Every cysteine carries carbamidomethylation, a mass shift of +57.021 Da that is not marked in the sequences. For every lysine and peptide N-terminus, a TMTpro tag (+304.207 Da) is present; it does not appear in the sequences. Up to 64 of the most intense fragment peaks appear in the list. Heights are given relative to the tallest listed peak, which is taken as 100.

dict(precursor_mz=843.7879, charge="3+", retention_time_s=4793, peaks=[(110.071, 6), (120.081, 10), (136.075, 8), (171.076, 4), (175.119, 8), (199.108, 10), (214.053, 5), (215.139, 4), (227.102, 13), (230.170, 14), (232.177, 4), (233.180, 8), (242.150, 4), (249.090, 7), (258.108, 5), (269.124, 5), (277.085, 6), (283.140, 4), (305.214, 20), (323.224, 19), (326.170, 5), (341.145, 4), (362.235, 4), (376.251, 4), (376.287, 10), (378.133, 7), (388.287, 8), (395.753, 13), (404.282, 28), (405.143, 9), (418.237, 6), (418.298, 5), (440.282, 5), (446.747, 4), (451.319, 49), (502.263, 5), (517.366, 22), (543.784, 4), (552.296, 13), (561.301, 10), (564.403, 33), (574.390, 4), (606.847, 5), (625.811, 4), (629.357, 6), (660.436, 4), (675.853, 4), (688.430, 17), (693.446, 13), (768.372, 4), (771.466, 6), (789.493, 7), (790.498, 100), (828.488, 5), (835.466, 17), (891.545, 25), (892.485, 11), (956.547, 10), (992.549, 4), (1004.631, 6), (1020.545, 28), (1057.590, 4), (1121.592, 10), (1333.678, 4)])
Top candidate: VIGNM(+15.99)GQTM(+15.99)EQLTPELK
Confidence: very high, 99%
Competing matches: n/a
Molecular formula: C96[13C]14H187N23[15N]4O35S2; Calculated monoisotopic mass: 2528.3475 Da; Intensity explained: 72%; Backbone bonds with an ion: 14 of 16; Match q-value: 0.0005; Protein match: Apolipoprotein B-100 (APOB, P04114); Position in protein: 491-507; Organism: Homo sapiens; Precursor neutral mass: 2528.342 Da; Order not shown by the fragments: M9-Q11
Marked peaks:
y1: 451.32
y2: 564.40
y3: 693.45
y4: 790.50
y4²⁺: 395.75
y5: 891.55
y6: 1004.63
b1: 404.28
b2: 517.37
b3: 574.39
b4: 688.43
b5: 835.47
b6: 892.49
b7: 1020.55
b8: 1121.59
b5-CH4SO: 771.47
b6-CH4SO: 828.49
b7-CH4SO: 956.55
b8-CH4SO: 1057.59
b10-CH4SO: 1333.68
a1: 376.29
a4: 660.44
a7: 992.55
internal TP: 199.11
internal LT: 215.14
internal PE: 227.10
internal QL: 242.15
internal TM(+15.99): 249.09
internal EQ: 258.11
internal M(+15.99)E: 277.09
internal TM(+15.99)E: 378.13
internal M(+15.99)EQ: 405.14
tag ion: 305.21

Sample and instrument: Organism: Homo sapiens. Protease for the digest: trypsin. Fragment spectra were generated by HCD and measured on Orbitrap Exploris 480.